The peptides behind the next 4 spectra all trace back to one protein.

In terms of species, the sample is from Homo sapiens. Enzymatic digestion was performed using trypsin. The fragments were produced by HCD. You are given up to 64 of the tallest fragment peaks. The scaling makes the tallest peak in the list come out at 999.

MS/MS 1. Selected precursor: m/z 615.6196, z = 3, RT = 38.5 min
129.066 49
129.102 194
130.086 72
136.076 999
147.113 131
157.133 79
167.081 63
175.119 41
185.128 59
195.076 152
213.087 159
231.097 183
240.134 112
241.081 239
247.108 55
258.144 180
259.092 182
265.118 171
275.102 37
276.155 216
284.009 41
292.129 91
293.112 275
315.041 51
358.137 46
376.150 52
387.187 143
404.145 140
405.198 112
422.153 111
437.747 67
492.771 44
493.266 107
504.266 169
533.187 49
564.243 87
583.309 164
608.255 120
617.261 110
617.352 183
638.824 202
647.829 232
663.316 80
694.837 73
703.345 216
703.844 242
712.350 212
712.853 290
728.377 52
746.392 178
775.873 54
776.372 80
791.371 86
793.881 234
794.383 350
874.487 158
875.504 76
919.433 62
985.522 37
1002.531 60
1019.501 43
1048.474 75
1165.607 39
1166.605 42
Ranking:
1) EEYEEYQKQ(+0.98)LVEEK - 99%
Peak labels: 136.076: Y immonium, 794.383: y12^2+ iso1, 712.853: y11^2+ iso1, 293.112: int EY, 703.844: y11-H2O^2+ iso1, 241.081: b2-H2O, 793.881: y12^2+, 647.829: y10^2+, 276.155: y2, 703.345: y11-H2O^2+, 712.350: y11^2+, 638.824: y10-H2O^2+, 129.102: y1-H2O, 231.097: a2, 617.352: y5, 259.092: b2, 258.144: y2-H2O, 746.392: y6, 265.118: int EY-CO, 504.266: y4, 583.309: y9^2+, 874.487: y7, 387.187: y3-H2O, 404.145: b3-H2O, 147.113: y1, 405.198: y3, 422.153: b3, 493.266: y8-NH3^2+, 292.129: int YQ, 130.086: y1-NH3, 437.747: y7^2+, 728.377: y6-H2O, 533.187: b4-H2O, 492.771: y8-H2O^2+, 1166.605: y9 iso1, 1165.607: y9, 985.522: y8-NH3, 275.102: int EY-H2O

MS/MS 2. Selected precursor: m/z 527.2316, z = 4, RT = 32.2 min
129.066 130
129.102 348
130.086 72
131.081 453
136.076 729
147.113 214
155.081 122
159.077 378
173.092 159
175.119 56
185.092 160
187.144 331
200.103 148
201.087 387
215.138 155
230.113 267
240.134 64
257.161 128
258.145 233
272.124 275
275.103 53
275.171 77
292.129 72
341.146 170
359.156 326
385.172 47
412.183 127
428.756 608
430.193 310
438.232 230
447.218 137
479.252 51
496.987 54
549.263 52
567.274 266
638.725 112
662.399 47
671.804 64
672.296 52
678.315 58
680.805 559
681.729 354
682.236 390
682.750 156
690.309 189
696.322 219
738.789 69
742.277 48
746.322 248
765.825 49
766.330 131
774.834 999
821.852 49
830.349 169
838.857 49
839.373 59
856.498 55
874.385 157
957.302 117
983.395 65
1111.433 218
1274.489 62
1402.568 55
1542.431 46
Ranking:
1) SAAEAQGMSREEYEEYQK - 99%
Peak labels: 774.834: y12^2+, 136.076: Y immonium, 680.805: y10^2+, 131.081: a2, 201.087: int AE, 159.077: b2, 129.102: y1-H2O, 359.156: b4, 430.193: b5, 272.124: int AAE, 230.113: b3, 567.274: y4, 746.322: b8, 258.145: y2-NH3, 438.232: y3, 696.322: y5, 147.113: y1, 341.146: b4-H2O, 830.349: y13-NH3^2+, 173.092: int AE-CO, 874.385: y14^2+, 200.103: int AQ, 766.330: y12-NH3^2+, 257.161: y2-H2O, 412.183: b5-H2O, 275.171: y2, 130.086: y1-NH3, 292.129: int YQ, 671.804: y10-H2O^2+, 678.315: y5-H2O, 672.296: y10-NH3^2+, 549.263: y4-H2O, 765.825: y12-H2O^2+, 838.857: y13^2+

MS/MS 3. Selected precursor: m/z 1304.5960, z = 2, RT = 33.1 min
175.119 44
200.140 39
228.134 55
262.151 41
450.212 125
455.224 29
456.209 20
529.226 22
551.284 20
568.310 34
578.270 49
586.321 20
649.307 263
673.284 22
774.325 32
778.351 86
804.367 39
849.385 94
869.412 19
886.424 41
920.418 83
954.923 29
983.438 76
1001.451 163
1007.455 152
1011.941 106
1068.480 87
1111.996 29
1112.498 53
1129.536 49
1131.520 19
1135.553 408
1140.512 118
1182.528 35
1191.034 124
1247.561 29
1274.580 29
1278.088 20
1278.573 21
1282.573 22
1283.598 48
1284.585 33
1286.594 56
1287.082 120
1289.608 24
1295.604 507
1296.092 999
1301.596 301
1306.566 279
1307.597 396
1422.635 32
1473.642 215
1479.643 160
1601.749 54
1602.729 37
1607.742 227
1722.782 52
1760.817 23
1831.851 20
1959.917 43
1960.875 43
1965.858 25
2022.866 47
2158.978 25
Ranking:
1) NLTGSLGGGEDKGDGDKSAAEAQGMSR - 99%
Peak labels: 1296.092: parent-NH3^2+, 1295.604: parent-H2O^2+, 1135.553: y11, 1307.597: y13, 1301.596: b14, 649.307: y6, 1607.742: y16, 1473.642: b16, 1001.451: b11, 1479.643: y15, 1007.455: y10, 450.212: y4, 1191.034: y25^2+, 1140.512: y24^2+, 1011.941: y21^2+, 849.385: y8, 1068.480: y22^2+, 778.351: y7, 920.418: y9, 983.438: y20^2+, 228.134: b2, 1601.749: b17, 1112.498: y23^2+ iso1, 1722.782: y17, 1129.536: b12, 578.270: y5, 1283.598: b14-H2O, 2022.866: y21, 175.119: y1, 262.151: y2, 886.424: b10, 200.140: a2, 804.367: y16^2+, 1182.528: y25-NH3^2+, 568.310: b6-H2O, 1284.585: b14-NH3, 1422.635: y14, 954.923: y19^2+, 455.224: b5-H2O, 1111.996: y23^2+, 1247.561: y26^2+, 2158.978: b23, 1965.858: y20, 586.321: b6, 456.209: b5-NH3, 1131.520: y24-H2O^2+

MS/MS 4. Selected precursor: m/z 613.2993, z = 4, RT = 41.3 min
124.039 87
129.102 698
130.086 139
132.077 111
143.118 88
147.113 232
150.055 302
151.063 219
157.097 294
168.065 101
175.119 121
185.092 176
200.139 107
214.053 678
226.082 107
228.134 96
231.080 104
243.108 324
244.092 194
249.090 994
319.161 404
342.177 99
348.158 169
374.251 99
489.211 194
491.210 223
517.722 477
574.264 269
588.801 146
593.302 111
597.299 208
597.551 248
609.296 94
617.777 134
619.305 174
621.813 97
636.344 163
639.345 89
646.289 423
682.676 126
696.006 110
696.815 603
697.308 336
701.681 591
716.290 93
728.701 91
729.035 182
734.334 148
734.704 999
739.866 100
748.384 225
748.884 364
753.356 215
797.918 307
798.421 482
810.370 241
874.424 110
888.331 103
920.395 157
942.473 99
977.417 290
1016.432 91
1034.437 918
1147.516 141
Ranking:
1) TM(+15.99)VGGQLKNLTGSLGGGEDKGDGDK - 99%
Peak labels: 734.704: y23^3+, 249.090: b2, 1034.437: y11, 129.102: y1-H2O, 696.815: y15^2+, 701.681: y22^3+, 517.722: y11^2+, 646.289: y14^2+, 319.161: y3, 243.108: int GGQ, 157.097: int VG, 977.417: y10, 574.264: y12^2+, 597.551: parent-CH4SO^4+ iso1, 810.370: y17^2+, 147.113: y1, 491.210: y5, 753.356: y16^2+, 597.299: parent-CH4SO^4+, 244.092: int GGE, 489.211: y10^2+, 185.092: b2-CH4SO, 619.305: y6, 348.158: b3, 920.395: y9, 734.334: y7, 1147.516: y12, 130.086: y1-NH3, 617.777: y13^2+, 682.676: y21^3+, 874.424: y18^2+, 226.082: int GGE-H2O, 200.139: int NL-CO, 231.080: b2-H2O, 342.177: int VGGQ, 228.134: int NL, 1016.432: y11-H2O, 639.345: b7-CH4SO

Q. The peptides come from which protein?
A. Complexin-3 (CPLX3, Q8WVH0).

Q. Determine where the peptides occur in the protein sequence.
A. TMVGGQLKNLTGSLGGGEDKGDGDK (7-31), NLTGSLGGGEDKGDGDKSAAEAQGMSR (15-41), SAAEAQGMSREEYEEYQK (32-49), EEYEEYQKQLVEEK (42-55).

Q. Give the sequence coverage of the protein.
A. They cover 31% of the protein, 49 of its 158 residues.